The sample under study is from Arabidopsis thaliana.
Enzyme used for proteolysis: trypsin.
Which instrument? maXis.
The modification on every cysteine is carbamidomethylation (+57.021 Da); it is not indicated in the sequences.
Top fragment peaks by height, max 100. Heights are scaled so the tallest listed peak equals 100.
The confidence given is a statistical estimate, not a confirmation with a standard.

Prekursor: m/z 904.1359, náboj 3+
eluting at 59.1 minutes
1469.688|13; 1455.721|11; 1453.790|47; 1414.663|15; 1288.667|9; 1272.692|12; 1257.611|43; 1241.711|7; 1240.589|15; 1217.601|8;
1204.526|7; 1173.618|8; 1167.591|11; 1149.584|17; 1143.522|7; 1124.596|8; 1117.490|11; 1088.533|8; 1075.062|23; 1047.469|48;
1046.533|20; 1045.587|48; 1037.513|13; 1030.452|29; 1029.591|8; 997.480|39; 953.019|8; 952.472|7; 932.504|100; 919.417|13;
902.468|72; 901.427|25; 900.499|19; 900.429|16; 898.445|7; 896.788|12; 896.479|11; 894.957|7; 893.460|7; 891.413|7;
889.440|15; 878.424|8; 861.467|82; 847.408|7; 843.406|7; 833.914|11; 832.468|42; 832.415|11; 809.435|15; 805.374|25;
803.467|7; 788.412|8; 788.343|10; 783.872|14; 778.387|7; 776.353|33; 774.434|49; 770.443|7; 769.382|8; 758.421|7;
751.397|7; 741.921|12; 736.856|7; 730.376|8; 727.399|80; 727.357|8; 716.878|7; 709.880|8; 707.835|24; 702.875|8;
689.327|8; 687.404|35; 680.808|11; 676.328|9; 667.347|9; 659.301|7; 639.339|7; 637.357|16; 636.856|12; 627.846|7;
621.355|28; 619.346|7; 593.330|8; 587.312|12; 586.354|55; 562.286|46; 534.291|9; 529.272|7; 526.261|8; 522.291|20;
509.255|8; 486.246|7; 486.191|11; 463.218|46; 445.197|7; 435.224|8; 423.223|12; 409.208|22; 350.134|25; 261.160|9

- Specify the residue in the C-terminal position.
  Lysine (K)

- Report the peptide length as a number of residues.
  It has 25 residues.

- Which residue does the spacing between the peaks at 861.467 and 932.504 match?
  The difference is 71.037, which corresponds to alanine (A), residue mass 71.037.

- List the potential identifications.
  SDFIVNENQPLPDPVLASSTPQTIK (confidence 99%)

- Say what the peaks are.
  586.354 = y5+, 687.404 = y6+ +T, 774.434 = y7+ +S, 861.467 = y8+ +S, 932.504 = y9+ +A, 1045.587 = y10+ +L, 1241.711 = y12+ +PV, 621.355 = y12++, 1453.790 = y14+ +PD, 727.399 = y14++, 832.468 = y16++ +PL, 1075.062 = y20++, 1124.596 = y21++ +V, 350.134 = b3+ +SDF, 463.218 = b4+ +I, 562.286 = b5+ +V, 676.328 = b6+ +N, 805.374 = b7+ +E, 919.417 = b8+ +N, 1047.469 = b9+ +Q, 1257.611 = b11+ +PL, 1469.688 = b13+ +PD, 659.301 = b6-NH3+, 788.343 = b7-NH3+, 1030.452 = b9-NH3+, 1240.589 = b11-NH3+, 435.224 = a4+, 534.291 = a5+, 261.160 = internal FI, 409.208 = internal PDPV, 423.223 = internal PLPD, 486.191 = internal NENQ, 522.291 = internal PDPVL, 593.330 = internal PDPVLA, 619.346 = internal PLPDPV
Further peaks fit a co-eluting peptide: STIGGQILFLSGQVDDR (2+, m/z 903.47): 770.443 = b8+, 776.353 = y7+, 889.440 = y8+, 1149.584 = y10+